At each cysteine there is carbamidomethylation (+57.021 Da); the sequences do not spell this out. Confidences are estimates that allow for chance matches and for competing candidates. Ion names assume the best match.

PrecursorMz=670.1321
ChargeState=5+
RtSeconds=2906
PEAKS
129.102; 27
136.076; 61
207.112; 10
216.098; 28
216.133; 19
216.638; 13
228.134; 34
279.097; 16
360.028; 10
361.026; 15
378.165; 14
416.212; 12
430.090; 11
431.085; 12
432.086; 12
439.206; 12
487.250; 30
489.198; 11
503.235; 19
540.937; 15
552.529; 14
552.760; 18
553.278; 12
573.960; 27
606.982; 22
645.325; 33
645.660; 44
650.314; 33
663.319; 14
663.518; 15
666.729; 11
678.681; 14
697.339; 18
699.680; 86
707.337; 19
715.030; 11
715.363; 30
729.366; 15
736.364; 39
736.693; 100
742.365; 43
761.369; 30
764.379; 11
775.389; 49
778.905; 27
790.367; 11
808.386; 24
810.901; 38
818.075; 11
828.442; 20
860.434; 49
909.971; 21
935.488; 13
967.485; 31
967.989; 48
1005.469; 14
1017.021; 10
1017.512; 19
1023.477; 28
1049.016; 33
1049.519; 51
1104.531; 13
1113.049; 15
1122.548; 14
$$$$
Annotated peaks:
- 136.076: imm Y
- 216.098: internal SQ
- 216.133: b2+
- 216.638: y3++
- 228.134: internal QV
- 279.097: internal YD
- 378.165: internal YDV
- 416.212: b4+
- 439.206: b9-H2O++
- 487.250: b5+
- 503.235: b10-H2O++
- 540.937: y13+++
- 573.960: y14+++
- 606.982: y15+++
- 645.325: y16+++
- 645.660: y16+++ M+1
- 650.314: b6+
- 666.729: prec-NH3^5
- 697.339: y11++
- 699.680: y17+++
- 707.337: b7+
- 729.366: y6-H2O+
- 742.365: y18+++
- 761.369: y12++
- 775.389: y19+++
- 778.905: y13-CH4SO++
- 790.367: b8-H2O+
- 808.386: b8+
- 810.901: y13++
- 818.075: y20+++
- 828.442: y14-CH4SO++
- 860.434: y14++
- 909.971: y15++
- 935.488: y16-CH4SO++
- 967.485: y16++
- 967.989: y16++ M+1
- 1005.469: b10-H2O+
- 1017.021: y17-CH4SO++
- 1023.477: b10+
- 1049.016: y17++
- 1049.519: y17++ M+1
- 1104.531: b11-H2O+
- 1113.049: y18++
- 1122.548: b11+
Candidates, best first:
1) SKEAAYGTSQVQYDVVVQM[+15.9949]LEKEEADRTR	very high, 99%
Formula: C141H228N40O52S | Intensity explained: 74% | Bonds covered: 17 of 28 | From protein: RIB43A-like with coiled-coils protein 1 (RIBC1, Q8N443) | Residues whose order the peaks leave open: S1-K2, E3-A4, M19-D26, R27-R29

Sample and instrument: Sample: Homo sapiens. Peptides were produced with trypsin as the protease. Spectra were acquired by HCD fragmentation.